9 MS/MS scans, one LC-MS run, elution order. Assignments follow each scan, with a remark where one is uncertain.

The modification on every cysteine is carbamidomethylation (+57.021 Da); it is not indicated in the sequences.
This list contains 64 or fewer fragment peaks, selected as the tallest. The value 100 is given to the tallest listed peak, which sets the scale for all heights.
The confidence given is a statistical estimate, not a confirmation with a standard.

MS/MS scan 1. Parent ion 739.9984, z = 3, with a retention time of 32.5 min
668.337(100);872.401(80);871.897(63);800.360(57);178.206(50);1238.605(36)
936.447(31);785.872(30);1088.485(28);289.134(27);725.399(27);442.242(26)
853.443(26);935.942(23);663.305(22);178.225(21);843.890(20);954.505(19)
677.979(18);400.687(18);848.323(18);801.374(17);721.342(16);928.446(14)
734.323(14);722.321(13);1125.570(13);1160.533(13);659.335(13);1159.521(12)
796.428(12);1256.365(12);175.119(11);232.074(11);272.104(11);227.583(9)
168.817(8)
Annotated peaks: 175.119 (y1); 663.305 (y5); 800.360 (y6); 400.687 (y6^2); 928.446 (y7); 1088.485 (y8); 1159.521 (y9); 785.872 (y14^2); 871.897 (y16^2); 935.942 (y17^2); 848.323 (b9); 872.401 (y16^2 M+1); 936.447 (y17^2 M+1); 1160.533 (y9 M+1)
Best candidate: DACKGDSGGPLACKHNGMWR as its M+1 isotope, 99%
Measured neutral mass: 2216.973 Da (M+1 peak)

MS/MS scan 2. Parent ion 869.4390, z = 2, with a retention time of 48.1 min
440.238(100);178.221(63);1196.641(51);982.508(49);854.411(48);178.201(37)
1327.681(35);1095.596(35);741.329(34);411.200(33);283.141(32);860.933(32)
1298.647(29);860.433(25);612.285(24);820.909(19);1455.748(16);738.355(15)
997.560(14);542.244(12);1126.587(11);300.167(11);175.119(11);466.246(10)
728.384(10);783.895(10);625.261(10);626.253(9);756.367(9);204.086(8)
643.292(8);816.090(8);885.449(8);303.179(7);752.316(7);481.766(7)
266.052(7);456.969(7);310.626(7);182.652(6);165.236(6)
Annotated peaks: 175.119 (y1); 303.179 (y3); 440.238 (y4); 612.285 (y6); 741.329 (y7); 854.411 (y8); 982.508 (y9); 1095.596 (y10); 1196.641 (y11); 1327.681 (y12); 1455.748 (y13); 728.384 (y13^2); 820.909 (y15^2); 283.141 (b3); 411.200 (b4); 542.244 (b5); 643.292 (b6); 756.367 (b7); 997.560 (b9); 1126.587 (b10); 1298.647 (b12); 783.895 (y14-NH3^2); 626.253 (b6-NH3); 738.355 (b7-H2O); 860.433 (parent-H2O^2); 860.933 (parent-NH3^2)
Best candidate: PGQQMTLKIEGDHGAR, 99%
Measured neutral mass: 1736.863 Da
Peptide ends: one end was not made by the enzyme

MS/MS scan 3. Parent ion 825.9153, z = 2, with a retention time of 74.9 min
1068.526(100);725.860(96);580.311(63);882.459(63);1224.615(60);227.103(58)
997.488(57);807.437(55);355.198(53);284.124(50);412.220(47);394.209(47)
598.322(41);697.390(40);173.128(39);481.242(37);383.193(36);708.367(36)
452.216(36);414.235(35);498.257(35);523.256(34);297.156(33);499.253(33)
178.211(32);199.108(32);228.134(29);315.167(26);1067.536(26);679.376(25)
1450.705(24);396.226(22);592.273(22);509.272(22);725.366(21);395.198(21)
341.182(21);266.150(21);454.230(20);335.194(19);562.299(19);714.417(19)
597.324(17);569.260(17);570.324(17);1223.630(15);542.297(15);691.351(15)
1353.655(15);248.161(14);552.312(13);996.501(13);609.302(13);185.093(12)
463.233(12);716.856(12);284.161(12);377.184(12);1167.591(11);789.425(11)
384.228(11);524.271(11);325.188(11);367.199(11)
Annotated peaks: 248.161 (y2); 335.194 (y3); 498.257 (y4); 597.324 (y5); 882.459 (y8); 997.488 (y9); 499.253 (y9^2); 1068.526 (y10); 1167.591 (y11); 1224.615 (y12); 1353.655 (y13); 1450.705 (y14); 725.860 (y14^2); 708.367 (y6-H2O); 807.437 (y7-H2O); 716.856 (y14-H2O^2); 173.128 (a2); 228.134 (internal GVA); 284.124 (internal PEG); 383.193 (internal PEGV); 454.230 (internal PEGVA); 569.260 (internal PEGVAN[+0.9840])
Best candidate: SLPEGVAN[+0.9840]GVEVYSTK, 98%
Measured neutral mass: 1649.816 Da

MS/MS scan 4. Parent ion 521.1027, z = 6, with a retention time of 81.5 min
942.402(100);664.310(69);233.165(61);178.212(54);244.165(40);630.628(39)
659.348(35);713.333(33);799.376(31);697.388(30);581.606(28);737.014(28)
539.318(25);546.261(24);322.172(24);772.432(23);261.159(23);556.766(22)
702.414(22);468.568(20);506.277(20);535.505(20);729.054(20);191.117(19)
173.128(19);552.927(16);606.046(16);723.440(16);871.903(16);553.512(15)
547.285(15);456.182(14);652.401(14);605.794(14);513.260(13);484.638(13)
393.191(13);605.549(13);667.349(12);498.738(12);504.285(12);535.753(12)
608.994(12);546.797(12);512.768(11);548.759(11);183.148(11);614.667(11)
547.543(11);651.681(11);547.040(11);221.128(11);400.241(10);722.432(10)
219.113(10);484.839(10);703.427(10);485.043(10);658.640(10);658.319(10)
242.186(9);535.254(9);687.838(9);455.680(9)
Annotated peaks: 393.191 (y3); 506.277 (y4); 322.172 (y5^2); 556.766 (y10^2); 468.568 (y12^3); 871.903 (y15^2); 581.606 (y15^3); 630.628 (y16^3); 664.310 (y17^3); 713.333 (y18^3); 737.014 (y19^3); 261.159 (b2); 702.414 (b6); 400.241 (b7^2); 233.165 (a2)
Best candidate: FLLKAEPLAFTFSHDYKGSTSHHLMSR as its M+1 isotope, 99%
Measured neutral mass: 3120.573 Da (M+1 peak)

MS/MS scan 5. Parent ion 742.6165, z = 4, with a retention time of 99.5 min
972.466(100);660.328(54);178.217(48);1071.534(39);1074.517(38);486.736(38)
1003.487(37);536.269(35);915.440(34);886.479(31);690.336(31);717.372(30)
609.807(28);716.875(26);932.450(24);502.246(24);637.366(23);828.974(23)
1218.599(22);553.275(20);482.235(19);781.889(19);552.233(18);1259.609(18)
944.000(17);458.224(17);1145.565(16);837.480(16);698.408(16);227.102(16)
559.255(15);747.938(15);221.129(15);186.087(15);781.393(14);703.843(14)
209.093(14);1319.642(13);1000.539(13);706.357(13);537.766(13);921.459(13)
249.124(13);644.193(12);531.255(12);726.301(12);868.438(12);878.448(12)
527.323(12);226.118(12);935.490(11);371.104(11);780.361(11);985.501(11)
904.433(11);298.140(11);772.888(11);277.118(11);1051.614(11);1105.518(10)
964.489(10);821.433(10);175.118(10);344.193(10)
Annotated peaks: 175.118 (y1); 482.235 (y4); 553.275 (y5); 690.336 (y6); 915.440 (y8); 458.224 (y8^2); 972.466 (y9); 486.736 (y9^2); 1071.534 (y10); 536.269 (y10^2); 1218.599 (y11); 609.807 (y11^2); 1319.642 (y12); 660.328 (y12^2); 716.875 (y13^2); 781.393 (y14^2); 706.357 (b7); 932.450 (b9); 1003.487 (b10); 502.246 (b10^2); 1074.517 (b11); 537.766 (b11^2); 1145.565 (b12); 1259.609 (b13); 703.843 (b14^2); 772.888 (y14-NH3^2); 186.087 (internal AN); 209.093 (internal PE-H2O); 221.129 (internal TF-CO); 226.118 (internal PQ); 227.102 (internal PE); 249.124 (internal TF); 277.118 (internal FE); 298.140 (internal VD[-18.0106]T); 717.372 (y13^2 M+1); 781.889 (y14^2 M+1)
Best candidate: AVD[-18.0106]TVHTPEAAANFELTFVGPQHAGSYR, 35% / AVDTVHT[-18.0106]PEAAANFELTFVGPQHAGSYR, 25% / AVDT[-18.0106]VHTPEAAANFELTFVGPQHAGSYR, 25%
Localization is not certain.
Measured neutral mass: 2966.437 Da

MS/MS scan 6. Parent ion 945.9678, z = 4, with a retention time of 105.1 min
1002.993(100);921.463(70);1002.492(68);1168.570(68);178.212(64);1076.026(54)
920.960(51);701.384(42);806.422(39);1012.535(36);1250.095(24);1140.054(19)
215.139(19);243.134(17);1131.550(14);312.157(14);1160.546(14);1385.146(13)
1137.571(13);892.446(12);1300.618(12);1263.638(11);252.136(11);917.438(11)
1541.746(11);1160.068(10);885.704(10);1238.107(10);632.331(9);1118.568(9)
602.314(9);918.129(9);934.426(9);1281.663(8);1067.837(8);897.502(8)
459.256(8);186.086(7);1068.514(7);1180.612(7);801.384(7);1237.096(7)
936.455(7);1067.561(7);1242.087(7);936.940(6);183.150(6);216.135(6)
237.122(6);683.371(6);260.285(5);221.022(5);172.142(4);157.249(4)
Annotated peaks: 806.422 (y13^2); 892.446 (y15^2); 920.960 (y16^2); 1002.492 (y17^2); 1076.026 (y18^2); 1140.054 (y19^2); 1168.570 (y20^2); 1250.095 (y21^2); 1300.618 (y22^2); 243.134 (b2); 602.314 (b6); 701.384 (b7); 897.502 (b9); 1012.535 (b10); 1180.612 (b12); 1281.663 (b13); 1131.550 (y19-NH3^2); 683.371 (b7-H2O); 632.331 (b13-H2O^2); 215.139 (a2); 186.086 (internal GQ); 216.135 (internal SK); 312.157 (internal PVD); 921.463 (y16^2 M+1); 1002.993 (y17^2 M+1)
Best candidate: IEGSSKVPVDPATYGQFYGGDSYIILYNYRHGGR as its M+1 isotope, 90%
Measured neutral mass: 3779.842 Da (M+1 peak)

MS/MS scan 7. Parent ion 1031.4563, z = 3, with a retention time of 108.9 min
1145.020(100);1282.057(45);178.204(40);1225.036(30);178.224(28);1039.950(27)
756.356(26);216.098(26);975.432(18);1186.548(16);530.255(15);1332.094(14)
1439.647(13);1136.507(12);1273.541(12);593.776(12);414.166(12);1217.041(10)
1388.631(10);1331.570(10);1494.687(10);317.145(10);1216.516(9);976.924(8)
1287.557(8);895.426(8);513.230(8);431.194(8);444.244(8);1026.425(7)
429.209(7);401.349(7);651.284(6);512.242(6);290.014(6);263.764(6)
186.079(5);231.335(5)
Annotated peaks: 1186.548 (y10); 593.776 (y10^2); 651.284 (y11^2); 756.356 (y13^2); 895.426 (y15^2); 975.432 (y16^2); 1039.950 (y17^2); 1145.020 (y19^2); 1225.036 (y20^2); 1282.057 (y21^2); 1331.570 (y22^2); 1388.631 (y23^2); 216.098 (b2); 317.145 (b3); 431.194 (b4); 530.255 (b5); 1494.687 (y13-NH3); 1136.507 (y19-NH3^2); 1216.516 (y20-NH3^2); 1273.541 (y21-NH3^2); 414.166 (b4-NH3); 512.242 (b5-H2O); 513.230 (b5-NH3); 429.209 (internal NTNV)
Best candidate: TNTNVNCPIECFMPLDVQADRED[-18.0106]SRE, 10% / TNTNVNCPIECFMPLDVQAD[-18.0106]REDSRE, 10% / TNTNVNCPIECFMPLDVQADREDS[-18.0106]RE, 10%
Localization is not certain.
Measured neutral mass: 3091.347 Da

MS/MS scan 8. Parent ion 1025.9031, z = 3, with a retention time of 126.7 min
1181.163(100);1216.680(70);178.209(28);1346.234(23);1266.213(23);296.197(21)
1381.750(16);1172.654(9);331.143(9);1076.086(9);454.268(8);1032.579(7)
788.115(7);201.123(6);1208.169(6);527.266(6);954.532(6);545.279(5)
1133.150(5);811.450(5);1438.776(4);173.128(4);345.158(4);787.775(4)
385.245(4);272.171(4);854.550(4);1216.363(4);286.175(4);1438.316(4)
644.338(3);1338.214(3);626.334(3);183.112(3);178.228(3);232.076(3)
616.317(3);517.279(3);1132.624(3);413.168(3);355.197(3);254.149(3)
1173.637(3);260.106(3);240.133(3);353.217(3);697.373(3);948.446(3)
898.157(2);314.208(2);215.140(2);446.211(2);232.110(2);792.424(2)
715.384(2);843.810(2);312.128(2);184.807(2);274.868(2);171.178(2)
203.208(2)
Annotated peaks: 272.171 (y2); 854.550 (y7); 954.532 (y15^2); 1032.579 (y17^2); 1076.086 (y18^2); 1132.624 (y19^2); 1181.163 (y20^2); 1216.680 (y21^2); 1266.213 (y22^2); 1346.234 (y23^2); 1381.750 (y24^2); 1438.316 (y25^2); 201.123 (b2); 314.208 (b3); 385.245 (b4); 545.279 (b5); 644.338 (b6); 715.384 (b7); 1172.654 (y20-NH3^2); 1208.169 (y21-NH3^2); 183.112 (b2-H2O); 296.197 (b3-H2O); 527.266 (b5-H2O); 626.334 (b6-H2O); 697.373 (b7-H2O); 173.128 (a2); 517.279 (a5); 215.140 (internal TL); 232.076 (internal AC); 232.110 (internal CV-CO); 260.106 (internal CV); 286.175 (internal TLA); 331.143 (internal ACV); 345.158 (internal LAC); 355.197 (internal PLSG); 454.268 (internal PLSGV)
Best candidate: VTLACVAPLSGVHFQLWRGEKELLVPR, 40%
Measured neutral mass: 3074.687 Da

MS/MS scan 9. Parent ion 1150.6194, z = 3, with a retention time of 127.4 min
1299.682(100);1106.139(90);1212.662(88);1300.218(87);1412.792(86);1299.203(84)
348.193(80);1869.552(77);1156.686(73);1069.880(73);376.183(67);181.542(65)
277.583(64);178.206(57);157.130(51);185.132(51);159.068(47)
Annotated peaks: 1156.686 (y11); 1106.139 (y20^2); 1299.203 (y24^2); 185.132 (b2); 348.193 (b3)
Best candidate: ALYYDLISSPDIHGTYKELLGTVTAPQKNLK as its M+1 isotope, 60%
Measured neutral mass: 3448.836 Da (M+1 peak)

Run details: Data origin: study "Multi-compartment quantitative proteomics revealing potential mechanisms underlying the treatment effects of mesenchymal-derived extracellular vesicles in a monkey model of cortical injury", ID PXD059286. The sample is from Macaca mulatta. The sample: material: depleted plasma; health: cortical injury of primary motor cortex; time: 14 days after injury (before second infusion). Proteins were cut into peptides with trypsin. Measured on Orbitrap Fusion Lumos (HCD).